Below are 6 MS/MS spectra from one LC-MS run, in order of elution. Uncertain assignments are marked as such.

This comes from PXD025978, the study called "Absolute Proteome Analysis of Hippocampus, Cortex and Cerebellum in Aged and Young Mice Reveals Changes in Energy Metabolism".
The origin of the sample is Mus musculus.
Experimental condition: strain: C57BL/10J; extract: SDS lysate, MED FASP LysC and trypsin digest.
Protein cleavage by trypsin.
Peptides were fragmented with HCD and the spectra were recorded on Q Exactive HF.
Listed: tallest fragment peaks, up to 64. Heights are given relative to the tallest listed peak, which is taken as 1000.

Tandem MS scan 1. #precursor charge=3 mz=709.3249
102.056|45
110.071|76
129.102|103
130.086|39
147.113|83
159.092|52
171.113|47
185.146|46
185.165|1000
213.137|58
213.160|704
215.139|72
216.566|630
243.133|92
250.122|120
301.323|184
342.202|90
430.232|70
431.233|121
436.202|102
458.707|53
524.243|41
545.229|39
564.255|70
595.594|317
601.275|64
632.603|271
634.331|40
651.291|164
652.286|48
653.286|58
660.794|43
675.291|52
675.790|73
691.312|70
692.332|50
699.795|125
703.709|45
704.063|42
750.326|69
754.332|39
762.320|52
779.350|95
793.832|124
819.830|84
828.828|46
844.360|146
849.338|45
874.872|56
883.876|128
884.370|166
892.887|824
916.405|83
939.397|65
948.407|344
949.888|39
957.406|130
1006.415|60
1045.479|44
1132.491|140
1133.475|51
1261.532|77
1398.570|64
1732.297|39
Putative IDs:
#1 VLEPTSTHESEHQSGAWCK (0.99)
Mods: none
Cleavages seen: 15 of 18
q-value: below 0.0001
Stretches of unproven order: V1-L2, S10-E11, G15-A16
Marked peaks: 102.056 = Imm-E, 110.071 = Imm-H, 129.102 = y1-H2O, 130.086 = y1-NH3, 147.113 = y1, 159.092 = Imm-W, 185.165 = a2, 213.160 = b2, 215.139 = int. LE-CO, 243.133 = int. LE, 250.122 = y2, 342.202 = b3, 436.202 = y3, 458.707 = y8++, 524.243 = int. PTSTH, 564.255 = y5, 595.594 = y16+++, 651.291 = y6, 653.286 = int. PTSTHE, 699.795 = y12++, 750.326 = y13++, 762.320 = y7-NH3, 779.350 = y7, 793.832 = y14++, 844.360 = y15++, 883.876 = y16-H2O++, 884.370 = y16-NH3++, 892.887 = y16++, 916.405 = y8, 948.407 = y17-H2O++, 957.406 = y17++, 1132.491 = y10, 1261.532 = y11, 1398.570 = y12

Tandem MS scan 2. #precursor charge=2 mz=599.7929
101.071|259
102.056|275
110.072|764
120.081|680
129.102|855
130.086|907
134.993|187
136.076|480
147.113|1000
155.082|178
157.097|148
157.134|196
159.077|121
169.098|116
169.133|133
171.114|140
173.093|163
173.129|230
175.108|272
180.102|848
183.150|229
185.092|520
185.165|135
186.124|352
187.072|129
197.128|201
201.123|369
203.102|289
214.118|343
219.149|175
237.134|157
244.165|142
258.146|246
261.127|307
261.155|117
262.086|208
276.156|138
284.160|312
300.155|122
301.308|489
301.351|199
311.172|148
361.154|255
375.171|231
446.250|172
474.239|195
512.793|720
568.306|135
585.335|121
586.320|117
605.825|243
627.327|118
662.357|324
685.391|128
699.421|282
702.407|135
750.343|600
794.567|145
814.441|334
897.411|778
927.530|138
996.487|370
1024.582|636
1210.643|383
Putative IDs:
#1 TTVFSCNLGEK (0.99)
Mods: none
Cleavages seen: 5 of 10
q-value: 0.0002
Stretches of unproven order: S5-G9
Marked peaks: 102.056 = Imm-E, 120.081 = Imm-F, 129.102 = y1-H2O, 130.086 = y1-NH3, 147.113 = y1, 175.108 = a2, 185.092 = b2-H2O, 203.102 = b2, 258.146 = y2-H2O, 276.156 = y2, 284.160 = b3-H2O, 300.155 = int. LGE, 750.343 = y7, 897.411 = y8, 996.487 = y9
Probably co-isolated: IM[Oxidation]NVIGEPIDERGPIK/3 at m/z 599.66, with 261.127 = b2, 375.171 = b3, 474.239 = b4, 814.441 = y7, 927.530 = y8, 1024.582 = y9, 1210.643 = y11

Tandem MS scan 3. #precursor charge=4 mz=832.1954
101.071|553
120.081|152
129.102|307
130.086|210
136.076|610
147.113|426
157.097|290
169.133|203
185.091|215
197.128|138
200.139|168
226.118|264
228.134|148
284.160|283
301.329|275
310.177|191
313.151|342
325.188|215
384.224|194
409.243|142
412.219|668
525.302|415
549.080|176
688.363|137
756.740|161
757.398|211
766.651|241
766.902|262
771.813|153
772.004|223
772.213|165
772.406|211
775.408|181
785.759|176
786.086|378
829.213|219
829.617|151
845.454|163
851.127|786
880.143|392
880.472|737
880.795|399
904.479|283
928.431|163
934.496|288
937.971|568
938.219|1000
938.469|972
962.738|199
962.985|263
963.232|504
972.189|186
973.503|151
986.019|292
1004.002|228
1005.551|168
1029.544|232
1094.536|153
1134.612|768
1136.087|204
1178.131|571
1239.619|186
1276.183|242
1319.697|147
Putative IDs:
#1 SPQVLYSPVSPLSPHRLLDTSFASSERLNK (0.90)
Mods: none
Cleavages seen: 13 of 29
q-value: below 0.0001
Stretches of unproven order: S1-P2, P8-V9, P11-L12, P14-D19, T20-F22, A23-N29
Marked peaks: 101.071 = Imm-Q, 120.081 = Imm-F, 129.102 = y1-H2O, 130.086 = y1-NH3, 136.076 = Imm-Y, 147.113 = y1, 157.097 = a2, 169.133 = int. PV-CO, 185.091 = b2, 197.128 = int. PV, 200.139 = int. QV-CO, 226.118 = int. PQ, 228.134 = int. QV, 284.160 = int. SPV, 313.151 = b3, 325.188 = int. PQV, 384.224 = a4, 412.219 = b4, 525.302 = b5, 688.363 = b6, 756.740 = y20+++, 757.398 = b7-H2O, 775.408 = b7, 785.759 = y21+++, 851.127 = y23+++, 880.143 = y24+++, 880.472 = y24+++ M+1, 904.479 = y8, 934.496 = y25+++, 972.189 = y26+++, 986.019 = y17++, 1029.544 = y18++, 1134.612 = y20++, 1178.131 = y21++, 1239.619 = y11, 1276.183 = y23++, 1319.697 = y24++

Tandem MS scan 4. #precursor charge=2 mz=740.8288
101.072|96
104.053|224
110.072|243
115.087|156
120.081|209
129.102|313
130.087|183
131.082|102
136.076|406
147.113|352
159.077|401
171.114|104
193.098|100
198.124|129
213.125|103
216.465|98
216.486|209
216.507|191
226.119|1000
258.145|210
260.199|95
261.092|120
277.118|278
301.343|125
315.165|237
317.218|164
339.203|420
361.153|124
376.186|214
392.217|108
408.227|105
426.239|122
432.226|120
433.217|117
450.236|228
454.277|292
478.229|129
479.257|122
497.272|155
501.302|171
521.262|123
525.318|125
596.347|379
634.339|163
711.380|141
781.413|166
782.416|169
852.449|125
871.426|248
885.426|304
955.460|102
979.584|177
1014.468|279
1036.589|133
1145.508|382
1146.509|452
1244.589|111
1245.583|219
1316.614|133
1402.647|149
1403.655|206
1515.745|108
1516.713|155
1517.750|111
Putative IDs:
#1 [Gln->pyro-Glu]-QWNNCAFLESSAK (0.90)
Mods: cyclisation to pyroglutamate on the N-terminus
Cleavages seen: 7 of 12
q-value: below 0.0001
Stretches of unproven order: Q1-N4, S10-A12
Marked peaks: 101.072 = Imm-Q, 120.081 = Imm-F, 129.102 = y1-H2O, 130.087 = y1-NH3, 147.113 = y1, 392.217 = y4, 478.229 = y9++, 521.262 = y5, 634.339 = y6, 781.413 = y7, 782.416 = y7 M+1, 852.449 = y8, 955.460 = y9
Probably co-isolated: TGVGYPQLSAVIECADSAHGLK/3 at m/z 739.37, with 159.077 = b2, 258.145 = b3, 260.199 = y2, 315.165 = b4, 317.218 = y3, 454.277 = y4, 525.318 = y5

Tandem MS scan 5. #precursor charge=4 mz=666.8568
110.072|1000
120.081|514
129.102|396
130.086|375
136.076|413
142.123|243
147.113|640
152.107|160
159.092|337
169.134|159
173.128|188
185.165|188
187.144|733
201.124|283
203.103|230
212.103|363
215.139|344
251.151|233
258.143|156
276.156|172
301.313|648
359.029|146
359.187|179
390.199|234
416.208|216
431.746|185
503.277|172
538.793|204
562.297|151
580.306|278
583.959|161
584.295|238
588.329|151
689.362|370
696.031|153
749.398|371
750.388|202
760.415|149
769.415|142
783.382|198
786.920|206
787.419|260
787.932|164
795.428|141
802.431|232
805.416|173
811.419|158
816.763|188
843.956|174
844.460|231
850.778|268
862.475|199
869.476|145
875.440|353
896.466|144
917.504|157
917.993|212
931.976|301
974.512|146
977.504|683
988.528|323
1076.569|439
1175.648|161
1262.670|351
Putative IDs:
#1 HLDTLHNFVTRATNELIWLNEK (0.90)
Mods: none
Cleavages seen: 12 of 21
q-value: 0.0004
Stretches of unproven order: H1-L2, D3-L5, V9-E15
Marked peaks: 110.072 = Imm-H, 120.081 = Imm-F, 129.102 = y1-H2O, 130.086 = y1-NH3, 147.113 = y1, 159.092 = Imm-W, 173.128 = int. VT-CO, 187.144 = int. TL-CO, 201.124 = int. VT, 215.139 = int. TL, 251.151 = b2, 258.143 = y2-H2O, 276.156 = y2, 359.187 = b6++, 390.199 = y3, 416.208 = b7++, 503.277 = y4, 562.297 = b5-H2O, 580.306 = b5, 583.959 = b15+++, 584.295 = b15+++ M+1, 689.362 = y5, 802.431 = y6, 805.416 = y20+++, 843.956 = y14++, 844.460 = y14++ M+1, 875.440 = b15++, 917.504 = y15++, 931.976 = b16++, 974.512 = y16++, 988.528 = b17++

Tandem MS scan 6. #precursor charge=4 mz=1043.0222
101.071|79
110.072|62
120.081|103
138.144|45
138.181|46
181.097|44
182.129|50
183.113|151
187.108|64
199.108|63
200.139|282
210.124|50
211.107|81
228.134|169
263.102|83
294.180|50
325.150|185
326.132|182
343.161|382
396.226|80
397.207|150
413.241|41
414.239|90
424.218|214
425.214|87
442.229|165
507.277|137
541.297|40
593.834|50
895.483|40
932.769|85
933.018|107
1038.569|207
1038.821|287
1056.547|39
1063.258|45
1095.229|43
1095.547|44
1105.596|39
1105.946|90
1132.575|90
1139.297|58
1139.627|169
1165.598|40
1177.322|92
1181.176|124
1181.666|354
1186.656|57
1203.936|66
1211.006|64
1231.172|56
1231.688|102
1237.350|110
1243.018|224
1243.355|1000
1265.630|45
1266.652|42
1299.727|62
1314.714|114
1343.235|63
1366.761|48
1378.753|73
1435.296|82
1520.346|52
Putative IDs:
#1 FDLGQDVIDFTGHALALYRTDDYLDQPCLETINRIK (0.60)
Marked peaks: 101.071 = Imm-Q, 110.072 = Imm-H, 120.081 = Imm-F, 200.139 = y3-NH3++, 263.102 = b2, 396.226 = y10+++, 593.834 = y10++, 1186.656 = y10, 1314.714 = y11